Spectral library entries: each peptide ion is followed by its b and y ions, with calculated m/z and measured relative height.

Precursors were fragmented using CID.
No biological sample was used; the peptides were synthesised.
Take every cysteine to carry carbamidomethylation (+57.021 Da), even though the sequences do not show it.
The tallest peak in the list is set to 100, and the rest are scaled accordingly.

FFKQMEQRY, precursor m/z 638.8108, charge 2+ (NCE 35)
```text
mass: 182.081 | relInt: 1 | id: y1,
mass: 276.152 | relInt: 4 | id: b4 2+,
mass: 295.144 | relInt: 8 | id: b2,
mass: 298.145 | relInt: 1 | id: y4 2+,
mass: 338.182 | relInt: 8 | id: y2,
mass: 406.194 | relInt: 1 | id: b6 2+,
mass: 423.239 | relInt: 8 | id: b3,
mass: 427.695 | relInt: 1 | id: y6 2+,
mass: 466.241 | relInt: 47 | id: y3,
mass: 491.742 | relInt: 100 | id: y7 2+,
mass: 548.274 | relInt: 39 | id: b8 2+,
mass: 551.298 | relInt: 25 | id: b4,
mass: 565.277 | relInt: 26 | id: y8 2+,
mass: 595.283 | relInt: 24 | id: y4,
mass: 682.338 | relInt: 7 | id: b5,
mass: 726.324 | relInt: 56 | id: y5,
mass: 811.381 | relInt: 16 | id: b6,
mass: 854.383 | relInt: 89 | id: y6,
mass: 939.439 | relInt: 4 | id: b7,
mass: 982.477 | relInt: 26 | id: y7,
mass: 1095.540 | relInt: 1 | id: b8,
mass: 1129.546 | relInt: 1 | id: y8
```

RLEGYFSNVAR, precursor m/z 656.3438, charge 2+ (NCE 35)
```text
mass: 246.156 | relInt: 2 | id: y2,
mass: 270.192 | relInt: 10 | id: b2,
mass: 310.164 | relInt: 1 | id: b5 2+,
mass: 345.224 | relInt: 2 | id: y3,
mass: 347.188 | relInt: 1 | id: y6 2+,
mass: 383.698 | relInt: 2 | id: b6 2+,
mass: 399.235 | relInt: 44 | id: b3,
mass: 427.214 | relInt: 1 | id: b7 2+,
mass: 456.257 | relInt: 3 | id: b4,
mass: 457.230 | relInt: 1 | id: y8 2+,
mass: 459.267 | relInt: 4 | id: y4,
mass: 484.235 | relInt: 2 | id: b8 2+,
mass: 533.769 | relInt: 11 | id: b9 2+,
mass: 546.299 | relInt: 6 | id: y5,
mass: 569.288 | relInt: 1 | id: b10 2+,
mass: 578.293 | relInt: 1 | id: y10 2+,
mass: 619.320 | relInt: 18 | id: b5,
mass: 693.368 | relInt: 10 | id: y6,
mass: 766.388 | relInt: 19 | id: b6,
mass: 853.420 | relInt: 12 | id: b7,
mass: 856.431 | relInt: 7 | id: y7,
mass: 913.453 | relInt: 100 | id: y8,
mass: 967.463 | relInt: 47 | id: b8,
mass: 1042.495 | relInt: 28 | id: y9,
mass: 1066.532 | relInt: 28 | id: b9,
mass: 1137.569 | relInt: 60 | id: b10,
mass: 1155.579 | relInt: 42 | id: y10
```

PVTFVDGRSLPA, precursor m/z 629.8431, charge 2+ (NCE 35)
```text
mass: 187.108 | relInt: 21 | id: y2,
mass: 197.128 | relInt: 4 | id: b2,
mass: 298.176 | relInt: 6 | id: b3,
mass: 300.192 | relInt: 4 | id: y3,
mass: 358.190 | relInt: 1 | id: y7 2+,
mass: 387.224 | relInt: 2 | id: y4,
mass: 445.245 | relInt: 6 | id: b4,
mass: 480.251 | relInt: 8 | id: b9 2+,
mass: 481.259 | relInt: 4 | id: y9 2+,
mass: 536.793 | relInt: 27 | id: b10 2+,
mass: 543.325 | relInt: 7 | id: y5,
mass: 544.313 | relInt: 13 | id: b5,
mass: 581.317 | relInt: 3 | id: y11 2+,
mass: 585.319 | relInt: 17 | id: b11 2+,
mass: 600.346 | relInt: 17 | id: y6,
mass: 659.340 | relInt: 9 | id: b6,
mass: 715.373 | relInt: 18 | id: y7,
mass: 716.361 | relInt: 8 | id: b7,
mass: 814.442 | relInt: 12 | id: y8,
mass: 872.462 | relInt: 5 | id: b8,
mass: 959.495 | relInt: 11 | id: b9,
mass: 961.510 | relInt: 12 | id: y9,
mass: 1062.558 | relInt: 25 | id: y10,
mass: 1072.579 | relInt: 100 | id: b10,
mass: 1161.626 | relInt: 1 | id: y11
```

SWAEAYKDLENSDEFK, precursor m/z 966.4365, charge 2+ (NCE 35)
```text
mass: 274.119 | relInt: 3 | id: b2,
mass: 294.181 | relInt: 10 | id: y2,
mass: 345.156 | relInt: 5 | id: b3,
mass: 423.224 | relInt: 10 | id: y3,
mass: 474.198 | relInt: 6 | id: b4,
mass: 476.214 | relInt: 1 | id: b8 2+,
mass: 491.230 | relInt: 1 | id: y8 2+,
mass: 532.756 | relInt: 1 | id: b9 2+,
mass: 538.251 | relInt: 7 | id: y4,
mass: 545.235 | relInt: 8 | id: b5,
mass: 597.277 | relInt: 1 | id: b10 2+,
mass: 612.791 | relInt: 2 | id: y10 2+,
mass: 625.283 | relInt: 13 | id: y5,
mass: 654.299 | relInt: 1 | id: b11 2+,
mass: 694.322 | relInt: 4 | id: y11 2+,
mass: 697.815 | relInt: 1 | id: b12 2+,
mass: 708.299 | relInt: 11 | id: b6,
mass: 729.841 | relInt: 13 | id: y12 2+,
mass: 739.326 | relInt: 45 | id: y6,
mass: 755.328 | relInt: 3 | id: b13 2+,
mass: 819.850 | relInt: 2 | id: b14 2+,
mass: 829.881 | relInt: 50 | id: y14 2+,
mass: 836.394 | relInt: 4 | id: b7,
mass: 868.368 | relInt: 27 | id: y7,
mass: 893.384 | relInt: 3 | id: b15 2+,
mass: 922.921 | relInt: 6 | id: y15 2+,
mass: 951.421 | relInt: 30 | id: b8,
mass: 981.452 | relInt: 40 | id: y8,
mass: 1064.505 | relInt: 18 | id: b9,
mass: 1096.479 | relInt: 100 | id: y9,
mass: 1193.547 | relInt: 27 | id: b10,
mass: 1224.574 | relInt: 75 | id: y10,
mass: 1307.590 | relInt: 8 | id: b11,
mass: 1387.638 | relInt: 59 | id: y11,
mass: 1394.622 | relInt: 3 | id: b12,
mass: 1458.675 | relInt: 34 | id: y12,
mass: 1509.649 | relInt: 24 | id: b13,
mass: 1587.717 | relInt: 10 | id: y13,
mass: 1638.692 | relInt: 20 | id: b14,
mass: 1658.754 | relInt: 9 | id: y14,
mass: 1785.760 | relInt: 7 | id: b15
```

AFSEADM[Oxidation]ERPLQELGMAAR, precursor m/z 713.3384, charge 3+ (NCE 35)
```text
mass: 219.113 | relInt: 3 | id: b2,
mass: 246.156 | relInt: 24 | id: y2,
mass: 253.131 | relInt: 2 | id: y5 2+,
mass: 306.145 | relInt: 3 | id: b3,
mass: 317.193 | relInt: 2 | id: y3,
mass: 374.195 | relInt: 1 | id: y7 2+,
mass: 435.187 | relInt: 4 | id: b4,
mass: 438.224 | relInt: 2 | id: y8 2+,
mass: 448.234 | relInt: 6 | id: y4,
mass: 494.766 | relInt: 1 | id: y9 2+,
mass: 505.255 | relInt: 30 | id: y5,
mass: 506.225 | relInt: 12 | id: b5,
mass: 527.219 | relInt: 15 | id: b9 2+,
mass: 543.292 | relInt: 21 | id: y10 2+,
mass: 618.339 | relInt: 12 | id: y6,
mass: 621.251 | relInt: 28 | id: b6,
mass: 621.343 | relInt: 28 | id: y11 2+,
mass: 632.287 | relInt: 20 | id: b11 2+,
mass: 696.317 | relInt: 52 | id: b12 2+,
mass: 747.382 | relInt: 7 | id: y7,
mass: 759.382 | relInt: 21 | id: y13 2+,
mass: 760.838 | relInt: 19 | id: b13 2+,
mass: 768.287 | relInt: 7 | id: b7,
mass: 816.895 | relInt: 47 | id: y14 2+,
mass: 817.380 | relInt: 47 | id: b14 2+,
mass: 845.891 | relInt: 3 | id: b15 2+,
mass: 852.414 | relInt: 32 | id: y15 2+,
mass: 875.440 | relInt: 6 | id: y8,
mass: 897.329 | relInt: 4 | id: b8,
mass: 916.935 | relInt: 33 | id: y16 2+,
mass: 946.930 | relInt: 100 | id: b17 2+,
mass: 960.451 | relInt: 85 | id: y17 2+,
mass: 982.448 | relInt: 6 | id: b18 2+,
mass: 988.524 | relInt: 5 | id: y9,
mass: 1053.431 | relInt: 9 | id: b9,
mass: 1085.577 | relInt: 7 | id: y10,
mass: 1150.483 | relInt: 1 | id: b10,
mass: 1241.678 | relInt: 2 | id: y11,
mass: 1263.567 | relInt: 2 | id: b11,
mass: 1391.626 | relInt: 1 | id: b12,
mass: 1517.756 | relInt: 1 | id: y13
```

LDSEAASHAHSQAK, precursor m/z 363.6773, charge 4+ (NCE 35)
```text
mass: 109.579 | relInt: 1 | id: y2 2+,
mass: 147.113 | relInt: 1 | id: y1,
mass: 173.608 | relInt: 1 | id: y3 2+,
mass: 214.450 | relInt: 1 | id: y6 3+,
mass: 217.124 | relInt: 13 | id: y4 2+,
mass: 218.150 | relInt: 1 | id: y2,
mass: 229.118 | relInt: 22 | id: b2,
mass: 260.137 | relInt: 1 | id: y7 3+,
mass: 285.653 | relInt: 1 | id: y5 2+,
mass: 289.147 | relInt: 2 | id: y8 3+,
mass: 312.826 | relInt: 4 | id: y9 3+,
mass: 316.150 | relInt: 1 | id: b3,
mass: 321.172 | relInt: 2 | id: y6 2+,
mass: 336.505 | relInt: 10 | id: y10 3+,
mass: 340.490 | relInt: 3 | id: b10 3+,
mass: 346.208 | relInt: 1 | id: y3,
mass: 369.500 | relInt: 1 | id: b11 3+,
mass: 389.701 | relInt: 4 | id: y7 2+,
mass: 406.183 | relInt: 1 | id: b8 2+,
mass: 408.530 | relInt: 100 | id: y12 3+,
mass: 412.186 | relInt: 1 | id: b12 3+,
mass: 433.217 | relInt: 21 | id: y8 2+,
mass: 433.241 | relInt: 21 | id: y4,
mass: 435.865 | relInt: 2 | id: b13 3+,
mass: 445.193 | relInt: 3 | id: b4,
mass: 446.873 | relInt: 73 | id: y13 3+,
mass: 468.736 | relInt: 17 | id: y9 2+,
mass: 504.254 | relInt: 77 | id: y10 2+,
mass: 510.231 | relInt: 1 | id: b10 2+,
mass: 516.230 | relInt: 2 | id: b5,
mass: 568.776 | relInt: 17 | id: y11 2+,
mass: 570.299 | relInt: 4 | id: y5,
mass: 587.267 | relInt: 1 | id: b6,
mass: 612.292 | relInt: 1 | id: y12 2+,
mass: 617.776 | relInt: 2 | id: b12 2+,
mass: 641.337 | relInt: 1 | id: y6,
mass: 653.295 | relInt: 1 | id: b13 2+,
mass: 674.299 | relInt: 1 | id: b7,
mass: 778.395 | relInt: 1 | id: y7,
mass: 811.358 | relInt: 1 | id: b8,
mass: 865.427 | relInt: 1 | id: y8,
mass: 882.395 | relInt: 1 | id: b9
```

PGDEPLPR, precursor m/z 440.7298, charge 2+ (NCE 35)
```text
mass: 155.081 | relInt: 5 | id: b2,
mass: 175.119 | relInt: 2 | id: y1,
mass: 241.658 | relInt: 1 | id: y4 2+,
mass: 270.108 | relInt: 22 | id: b3,
mass: 272.172 | relInt: 10 | id: y2,
mass: 306.179 | relInt: 1 | id: y5 2+,
mass: 385.256 | relInt: 3 | id: y3,
mass: 392.203 | relInt: 1 | id: y7 2+,
mass: 399.151 | relInt: 50 | id: b4,
mass: 482.309 | relInt: 100 | id: y4,
mass: 496.204 | relInt: 1 | id: b5,
mass: 609.288 | relInt: 4 | id: b6,
mass: 611.351 | relInt: 17 | id: y5,
mass: 706.341 | relInt: 1 | id: b7,
mass: 726.378 | relInt: 19 | id: y6,
mass: 783.400 | relInt: 29 | id: y7
```

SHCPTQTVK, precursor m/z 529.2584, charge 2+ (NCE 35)
```text
mass: 225.098 | relInt: 55 | id: b2,
mass: 246.181 | relInt: 1 | id: y2,
mass: 292.118 | relInt: 1 | id: b5 2+,
mass: 347.229 | relInt: 3 | id: y3,
mass: 385.129 | relInt: 66 | id: b3,
mass: 417.213 | relInt: 3 | id: y7 2+,
mass: 475.287 | relInt: 10 | id: y4,
mass: 482.182 | relInt: 28 | id: b4,
mass: 576.335 | relInt: 5 | id: y5,
mass: 673.388 | relInt: 86 | id: y6,
mass: 711.288 | relInt: 5 | id: b6,
mass: 812.336 | relInt: 10 | id: b7,
mass: 833.419 | relInt: 100 | id: y7,
mass: 911.404 | relInt: 7 | id: b8
```

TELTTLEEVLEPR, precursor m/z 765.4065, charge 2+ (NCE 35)
```text
mass: 231.098 | relInt: 1 | id: b2,
mass: 272.172 | relInt: 68 | id: y2,
mass: 344.182 | relInt: 2 | id: b3,
mass: 401.214 | relInt: 100 | id: y3,
mass: 436.230 | relInt: 1 | id: y7 2+,
mass: 445.229 | relInt: 4 | id: b4,
mass: 514.298 | relInt: 26 | id: y4,
mass: 543.295 | relInt: 1 | id: y9 2+,
mass: 546.277 | relInt: 1 | id: b5,
mass: 613.367 | relInt: 14 | id: y5,
mass: 650.361 | relInt: 9 | id: y11 2+,
mass: 659.361 | relInt: 11 | id: b6,
mass: 714.883 | relInt: 1 | id: y12 2+,
mass: 742.409 | relInt: 20 | id: y6,
mass: 788.404 | relInt: 3 | id: b7,
mass: 871.452 | relInt: 33 | id: y7,
mass: 917.446 | relInt: 8 | id: b8,
mass: 984.536 | relInt: 13 | id: y8,
mass: 1016.515 | relInt: 27 | id: b9,
mass: 1085.584 | relInt: 13 | id: y9,
mass: 1129.599 | relInt: 94 | id: b10,
mass: 1186.631 | relInt: 10 | id: y10,
mass: 1258.641 | relInt: 61 | id: b11,
mass: 1299.715 | relInt: 6 | id: y11,
mass: 1355.694 | relInt: 1 | id: b12
```